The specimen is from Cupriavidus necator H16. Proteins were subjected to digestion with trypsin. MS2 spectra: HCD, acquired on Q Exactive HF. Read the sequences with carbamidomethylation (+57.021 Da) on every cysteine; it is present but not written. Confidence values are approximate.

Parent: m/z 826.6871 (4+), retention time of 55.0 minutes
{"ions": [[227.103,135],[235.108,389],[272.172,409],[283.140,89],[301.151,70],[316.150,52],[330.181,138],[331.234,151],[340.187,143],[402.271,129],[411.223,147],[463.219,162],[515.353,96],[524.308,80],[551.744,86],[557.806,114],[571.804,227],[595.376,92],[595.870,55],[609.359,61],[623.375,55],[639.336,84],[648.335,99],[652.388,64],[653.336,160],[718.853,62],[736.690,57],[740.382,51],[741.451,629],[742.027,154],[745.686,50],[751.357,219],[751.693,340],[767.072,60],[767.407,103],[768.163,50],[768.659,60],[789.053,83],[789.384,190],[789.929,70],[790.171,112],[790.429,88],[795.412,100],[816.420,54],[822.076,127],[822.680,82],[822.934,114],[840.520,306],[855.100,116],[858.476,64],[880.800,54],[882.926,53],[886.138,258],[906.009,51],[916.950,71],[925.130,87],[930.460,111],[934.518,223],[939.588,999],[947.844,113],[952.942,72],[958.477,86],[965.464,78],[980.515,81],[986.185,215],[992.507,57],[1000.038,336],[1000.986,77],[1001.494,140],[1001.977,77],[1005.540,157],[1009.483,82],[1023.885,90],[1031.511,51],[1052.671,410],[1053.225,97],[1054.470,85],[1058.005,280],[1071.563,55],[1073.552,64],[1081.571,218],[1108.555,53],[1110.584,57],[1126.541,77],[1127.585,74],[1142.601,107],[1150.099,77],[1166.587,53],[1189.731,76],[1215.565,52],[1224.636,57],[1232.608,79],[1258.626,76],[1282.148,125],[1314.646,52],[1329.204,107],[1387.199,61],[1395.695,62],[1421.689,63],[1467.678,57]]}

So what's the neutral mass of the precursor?
Applying (m/z − 1.00728) × 4 yields 3302.719 Da.

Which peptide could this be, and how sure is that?
1. FSIDGKPIFHYMGTSTFANHIVVPEIALAK (99%)

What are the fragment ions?
y3 +LAK (331.234), y4 +A (402.271), y5 +I (515.353), y7 +PE (741.451), y8 +V (840.520), y9 +V (939.588), y10 +I (1052.671), y11 +H (1189.731), y12++ +N (652.388), y17++ (906.009), y18++ +G (934.518), y19++ +M (1000.038), y20++ +Y (1081.571), y21++ +H (1150.099), y21+++ (767.072), y24+++ +PIF (886.138), y26+++ +GK (947.844), y27+++ +D (986.185), y28+++ +I (1023.885), y28++++ (768.163), b2 +FS (235.108), b4 +ID (463.219), b6 +GK (648.335), b8 +PI (858.476), b9 +F (1005.540), b10 +H (1142.601), b10++ (571.804), b11++ +Y (653.336), b12++ +M (718.853), b17++ (965.464), b18++ +A (1000.986), b19++ +N (1058.005), b20++ +H (1126.541), b20+++ (751.357), b21+++ +I (789.053), b22++ +V (1232.608), b22+++ (822.076), b23++ +V (1282.148), b23+++ (855.100), b25+++ +PE (930.460), b3-H2O (330.181), b14-NH3++ (789.384), b16-H2O++ (882.926), int PE (227.103), int DGK (301.151), int SID (316.150), int PEI (340.187), int PEIA (411.223), int PEIAL (524.308), b20+++ M+1 (751.693), y21+++ M+1 (767.407), b18++ M+1 (1001.494)